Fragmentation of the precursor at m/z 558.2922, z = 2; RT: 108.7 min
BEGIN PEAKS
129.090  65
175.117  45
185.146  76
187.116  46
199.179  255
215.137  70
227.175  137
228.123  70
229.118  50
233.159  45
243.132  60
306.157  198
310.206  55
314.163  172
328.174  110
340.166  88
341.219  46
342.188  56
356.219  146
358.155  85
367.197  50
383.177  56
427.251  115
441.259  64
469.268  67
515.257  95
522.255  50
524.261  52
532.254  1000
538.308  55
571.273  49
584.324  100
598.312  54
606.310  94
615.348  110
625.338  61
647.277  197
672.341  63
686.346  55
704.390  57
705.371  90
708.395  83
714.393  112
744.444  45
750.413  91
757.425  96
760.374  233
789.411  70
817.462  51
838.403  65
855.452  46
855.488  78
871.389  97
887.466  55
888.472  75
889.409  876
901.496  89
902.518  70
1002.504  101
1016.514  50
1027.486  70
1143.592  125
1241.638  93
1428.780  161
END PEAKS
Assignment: LLELDPEMR (99%)
Molecular formula: C48H82N12O16S; Theoretical neutral mass: 1114.5692 Da; Backbone bonds with an ion: 7 of 8; Residues the ladder does not order: P6-E7
Fragment ions: 175.117 y1 | 306.157 y2 | 532.254 y4 | 647.277 y5 | 760.374 y6 | 889.409 y7 | 1002.504 y8 | 227.175 b2 | 356.219 b3 | 584.324 b5 | 871.389 y7-H2O | 199.179 a2 | 215.137 LE-CO internal | 229.118 LD internal | 243.132 LE internal

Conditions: Experimental condition: organism: marine sediment microbial community; material: marine sediment proteome. Protease used: trypsin. Mass spectrometer: TripleTOF 5600.